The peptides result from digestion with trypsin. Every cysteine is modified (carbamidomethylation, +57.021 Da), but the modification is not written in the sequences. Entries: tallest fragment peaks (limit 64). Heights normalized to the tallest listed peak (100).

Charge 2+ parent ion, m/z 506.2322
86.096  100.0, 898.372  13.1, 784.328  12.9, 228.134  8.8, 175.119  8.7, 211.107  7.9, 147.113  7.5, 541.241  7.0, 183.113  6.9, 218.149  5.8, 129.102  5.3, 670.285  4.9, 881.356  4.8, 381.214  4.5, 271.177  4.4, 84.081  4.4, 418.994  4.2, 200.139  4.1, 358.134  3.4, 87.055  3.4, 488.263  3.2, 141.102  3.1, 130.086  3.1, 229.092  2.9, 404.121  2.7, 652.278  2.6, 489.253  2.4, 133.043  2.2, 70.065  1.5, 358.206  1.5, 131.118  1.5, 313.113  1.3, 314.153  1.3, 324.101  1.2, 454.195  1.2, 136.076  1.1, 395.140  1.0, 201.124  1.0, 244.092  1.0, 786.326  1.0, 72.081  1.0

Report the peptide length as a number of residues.
A total of 8 residues.

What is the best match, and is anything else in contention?
INNECYAK - confident, 99%

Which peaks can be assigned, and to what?
147.113 -> y1, 218.149 -> y2, 381.214 -> y3, 541.241 -> y4, 670.285 -> y5, 784.328 -> y6, 898.372 -> y7, 228.134 -> b2, 129.102 -> y1-H2O, 130.086 -> y1-NH3, 201.124 -> y2-NH3, 652.278 -> y5-H2O, 211.107 -> b2-NH3, 454.195 -> b4-NH3, 200.139 -> a2, 229.092 -> internal-NN, 244.092 -> internal-NE, 324.101 -> internal-CY, 358.134 -> internal-NNE, 395.140 -> internal-CYA, 404.121 -> internal-NEC, 84.081 -> imm(K-NH3), 86.096 -> imm(L/I), 87.055 -> imm(N), 133.043 -> imm(C(cam)), 136.076 -> imm(Y)

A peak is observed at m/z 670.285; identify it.
The identity of the m/z 670.285 peak is y5: the last 5 residues (ECYAK), charge 1+.

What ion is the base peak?
m/z 86.096, ion imm(L/I), the immonium ion of leucine or isoleucine.

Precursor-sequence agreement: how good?
The theoretical value, m/z 506.2318, yields a relative error of +0.7 ppm.